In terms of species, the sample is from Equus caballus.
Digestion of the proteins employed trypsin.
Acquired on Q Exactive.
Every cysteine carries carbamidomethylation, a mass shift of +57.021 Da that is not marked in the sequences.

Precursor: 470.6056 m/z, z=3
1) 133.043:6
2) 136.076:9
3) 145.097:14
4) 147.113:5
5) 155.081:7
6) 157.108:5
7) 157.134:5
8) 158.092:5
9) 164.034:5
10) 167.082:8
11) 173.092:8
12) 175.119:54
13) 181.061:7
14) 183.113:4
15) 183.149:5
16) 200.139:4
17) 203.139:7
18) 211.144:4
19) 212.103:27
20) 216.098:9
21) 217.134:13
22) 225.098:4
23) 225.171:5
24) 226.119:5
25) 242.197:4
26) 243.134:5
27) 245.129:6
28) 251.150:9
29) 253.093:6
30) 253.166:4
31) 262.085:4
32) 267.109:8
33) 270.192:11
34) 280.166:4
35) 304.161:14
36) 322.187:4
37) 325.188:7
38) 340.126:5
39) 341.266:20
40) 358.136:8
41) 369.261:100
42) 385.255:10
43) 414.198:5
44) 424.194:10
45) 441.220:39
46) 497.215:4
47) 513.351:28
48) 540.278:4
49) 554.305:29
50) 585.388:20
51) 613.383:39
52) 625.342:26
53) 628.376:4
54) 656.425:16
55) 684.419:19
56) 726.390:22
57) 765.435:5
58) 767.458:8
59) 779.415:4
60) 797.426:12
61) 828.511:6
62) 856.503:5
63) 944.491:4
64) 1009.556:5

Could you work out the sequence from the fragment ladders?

The precursor sits at m/z 470.6056 with charge 3+, so the neutral mass is 1408.795 Da.

y series, C-terminal residue first, counted from water plus a proton (19.018):
y1 175.119: +156.101 = R
y2 304.161: +129.042 = E
y3 441.220: +137.059 = H
y4 554.305: +113.085 = L/I
y5 625.342: +71.037 = A
y6 726.390: +101.048 = T
y7 797.426: +71.036 = A
y8 944.491: +147.065 = F
Between the last y ion and the whole peptide (MH+): 465.31 = unidentified residues

b series, N-terminal residue first, counted from a proton (1.007):
b2 270.192: +269.185 = a gap consistent with L/I + R
b3 369.261: +99.069 = V
b5 613.383: +244.122 = a gap consistent with F + P, or L/I + M
b6 684.419: +71.036 = A
b8 856.503: +172.084 = a gap consistent with A + T

b 369.261 plus y 944.491 differs from the neutral mass plus two protons by 97.06 = P

Partial sequence: (269.185 Da)VPFATALHER. L is written for L/I.

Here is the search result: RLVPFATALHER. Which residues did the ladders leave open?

269.185 = RL (calculated 269.185)
Total: 1408.794 Da calculated, 1408.795 Da from the precursor.

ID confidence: confident, 99%
Peaks accounted for: 145.097 [internal AT-CO]; 155.081 [internal AT-H2O]; 157.108 [y1-H2O]; 158.092 [y1-NH3]; 173.092 [internal AT]; 175.119 [y1]; 217.134 [internal PF-CO]; 242.197 [a2]; 245.129 [internal PF]; 251.150 [internal LH]; 253.166 [b2-NH3]; 267.109 [internal HE]; 270.192 [b2]; 304.161 [y2]; 322.187 [internal ALH]; 341.266 [a3]; 369.261 [b3]; 424.194 [y3-NH3]; 441.220 [y3]; 554.305 [y4]; 585.388 [a5]; 613.383 [b5]; 625.342 [y5]; 656.425 [a6]; 684.419 [b6]; 726.390 [y6]; 767.458 [b7-H2O]; 779.415 [y7-H2O]; 797.426 [y7]; 828.511 [a8]; 856.503 [b8]; 944.491 [y8]
Apparently also in the isolation window: SQPNLATCPFHDPLRK/4 at m/z 470.99, with 147.113 [y1]; 216.098 [b2]; 513.351 [y4]; 540.278 [b5]; 628.376 [y5]; 765.435 [y6]; 1009.556 [y8]